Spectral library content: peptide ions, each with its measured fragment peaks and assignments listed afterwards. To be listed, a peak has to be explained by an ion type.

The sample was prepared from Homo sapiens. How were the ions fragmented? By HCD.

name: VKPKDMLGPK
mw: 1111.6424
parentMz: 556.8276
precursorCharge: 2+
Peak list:
129.102  100 [y1-H2O]
211.144  2 [b2-NH3]
226.155  4 [y2-H2O]
228.171  8 [b2]
244.166  2 [y2]
301.186  5 [y3]
341.180  1 [internal PKD]
394.718  1 [y7++]
414.270  3 [y4]
443.246  40 [y8++]
498.780  1 [y9-NH3++]
507.294  13 [y9++]
545.313  4 [y5]
585.305  4 [internal PKDML]
642.327  6 [y6-H2O]
660.337  10 [y6]
788.432  8 [y7]
867.480  2 [y8-H2O]
885.486  89 [y8]
Match confidence: 99%

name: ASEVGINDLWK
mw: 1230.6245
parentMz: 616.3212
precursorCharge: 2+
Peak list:
129.103  3 [y1-H2O]
130.087  5 [y1-NH3]
131.082  10 [a2]
141.066  20 [b2-H2O]
143.118  4 [internal GI-CO]
147.113  10 [y1]
159.077  17 [b2]
159.092  8 [immonium W]
171.113  3 [internal GI]
189.087  5 [internal SE-CO]
199.072  10 [internal SE-H2O]
201.124  11 [internal EV-CO]
211.108  4 [internal EV-H2O]
217.082  10 [internal SE]
229.119  6 [internal EV]
230.077  3 [internal ND]
270.109  62 [b3-H2O]
285.157  3 [internal GIN]
288.119  32 [b3]
298.143  2 [internal SEV-H2O]
316.149  4 [internal SEV]
333.193  24 [y2]
343.163  9 [internal IND]
359.194  7 [a4]
369.179  3 [b4-H2O]
387.189  4 [b4]
400.184  7 [internal GIND]
444.210  3 [b5]
446.277  10 [y3]
561.305  7 [y4]
658.324  3 [y5-NH3]
675.348  31 [y5]
788.432  15 [y6]
828.428  2 [y7-NH3]
845.453  100 [y7]
944.522  42 [y8]
1055.554  3 [y9-H2O]
1073.566  9 [y9]
Match confidence: 99%

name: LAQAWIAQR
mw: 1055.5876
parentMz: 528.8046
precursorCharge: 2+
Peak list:
101.072  62 [immonium Q]
112.088  2 [immonium R-NH3]
157.134  38 [a2]
159.092  10 [immonium W]
172.109  3 [internal AQ-CO]
175.120  26 [y1]
185.129  29 [b2]
200.104  26 [internal AQ]
258.124  2 [internal AW]
271.141  4 [internal AQA]
303.178  10 [y2]
313.188  20 [b3]
356.231  3 [a4]
357.188  2 [y3-NH3]
374.216  46 [y3]
384.225  3 [b4]
386.183  3 [internal QAW]
487.300  48 [y4]
673.380  95 [y5]
744.418  100 [y6]
855.451  16 [y7-NH3]
872.477  40 [y7]
943.514  22 [y8]
Match confidence: 99%

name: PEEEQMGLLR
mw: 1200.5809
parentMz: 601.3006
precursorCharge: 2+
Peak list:
101.072  11 [immonium Q]
102.056  13 [immonium E]
104.054  7 [immonium M]
143.118  5 [internal GL-CO]
158.093  6 [y1-NH3]
171.113  5 [internal GL]
175.120  49 [y1]
199.109  82 [a2]
227.104  65 [b2]
241.082  10 [internal EE-H2O]
259.094  9 [internal EE]
271.179  6 [y2-NH3]
288.204  11 [y2]
356.147  25 [b3]
401.288  6 [y3]
458.311  31 [y4]
485.192  7 [b4]
589.352  32 [y5]
613.251  5 [b5]
700.389  12 [y6-NH3]
717.409  39 [y6]
846.454  42 [y7]
957.483  17 [y8-H2O]
975.496  100 [y8]
1086.525  19 [y9-H2O]
1104.538  64 [y9]
Match confidence: 99%

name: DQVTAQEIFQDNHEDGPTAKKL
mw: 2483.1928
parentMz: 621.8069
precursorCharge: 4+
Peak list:
120.081  21 [immonium F]
173.092  7 [internal TA]
173.128  6 [internal VT-CO]
201.124  15 [internal VT]
227.066  17 [b2-NH3]
244.093  100 [b2]
343.162  30 [b3]
357.732  6 [y7++]
497.235  8 [b5-H2O]
533.928  7 [y14+++]
605.316  7 [y11++]
605.822  8 [y11++ 13C]
662.829  17 [y12++]
663.328  20 [y12++ 13C]
681.007  6 [y18+++]
714.447  9 [y7]
714.689  23 [y19+++]
715.020  47 [y19+++ 13C]
718.345  28 [y13-NH3++]
726.859  21 [y13++]
727.357  25 [y13++ 13C]
747.708  19 [y20+++]
748.049  31 [y20+++ 13C]
772.348  24 [b7]
800.392  96 [y14++]
856.938  32 [y15++]
885.428  7 [b8]
921.459  31 [y16++]
921.955  46 [y16++ 13C]
985.485  7 [y17++]
1021.014  7 [y18++]
Match confidence: 99%